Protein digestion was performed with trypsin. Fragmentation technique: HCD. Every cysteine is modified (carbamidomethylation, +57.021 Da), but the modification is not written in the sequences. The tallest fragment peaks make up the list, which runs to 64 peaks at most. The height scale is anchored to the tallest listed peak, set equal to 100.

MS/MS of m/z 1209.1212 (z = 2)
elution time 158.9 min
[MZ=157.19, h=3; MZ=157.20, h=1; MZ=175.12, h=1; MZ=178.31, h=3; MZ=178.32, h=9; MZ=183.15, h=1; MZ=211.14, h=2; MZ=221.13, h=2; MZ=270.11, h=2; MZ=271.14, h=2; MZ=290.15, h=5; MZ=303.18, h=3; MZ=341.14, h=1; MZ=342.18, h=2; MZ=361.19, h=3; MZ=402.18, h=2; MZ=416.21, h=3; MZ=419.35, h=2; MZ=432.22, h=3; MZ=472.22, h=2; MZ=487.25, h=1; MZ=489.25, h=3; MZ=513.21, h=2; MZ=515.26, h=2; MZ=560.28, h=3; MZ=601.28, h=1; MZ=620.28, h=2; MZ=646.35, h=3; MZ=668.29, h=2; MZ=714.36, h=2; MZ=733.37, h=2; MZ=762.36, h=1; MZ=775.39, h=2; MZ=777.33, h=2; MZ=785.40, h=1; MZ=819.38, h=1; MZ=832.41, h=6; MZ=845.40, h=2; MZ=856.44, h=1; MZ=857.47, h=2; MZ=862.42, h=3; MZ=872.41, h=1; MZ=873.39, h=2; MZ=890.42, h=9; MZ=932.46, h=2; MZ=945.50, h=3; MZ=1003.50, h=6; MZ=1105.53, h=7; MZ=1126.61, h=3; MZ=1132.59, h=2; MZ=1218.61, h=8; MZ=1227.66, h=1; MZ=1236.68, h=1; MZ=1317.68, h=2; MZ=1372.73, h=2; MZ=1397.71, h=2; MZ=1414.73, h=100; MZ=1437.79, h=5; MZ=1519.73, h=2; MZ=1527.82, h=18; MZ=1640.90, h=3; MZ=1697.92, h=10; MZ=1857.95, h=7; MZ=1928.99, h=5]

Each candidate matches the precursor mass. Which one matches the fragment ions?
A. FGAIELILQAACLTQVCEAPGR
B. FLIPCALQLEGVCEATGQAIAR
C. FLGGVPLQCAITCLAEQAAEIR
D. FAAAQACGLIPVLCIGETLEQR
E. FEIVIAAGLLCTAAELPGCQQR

Option D.

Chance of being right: 99%
Fragment annotation: 175.12 is y1; 183.15 is internal IP-CO; 211.14 is internal IP; 271.14 is internal AAQ; 290.15 is b3; 303.18 is y2; 342.18 is internal AAAQ; 361.19 is b4; 402.18 is internal ACGL; 432.22 is y3; 472.22 is b5-NH3; 489.25 is b5; 560.28 is b6; 646.35 is y5; 775.39 is y6; 777.33 is b8; 832.41 is y7; 862.42 is a9; 872.41 is b9-H2O; 873.39 is b9-NH3; 890.42 is b9; 945.50 is y8; 1003.50 is b10; 1105.53 is y9; 1218.61 is y10; 1317.68 is y11; 1397.71 is y12-NH3; 1414.73 is y12; 1527.82 is y13; 1640.90 is y14; 1697.92 is y15; 1857.95 is y16; 1928.99 is y17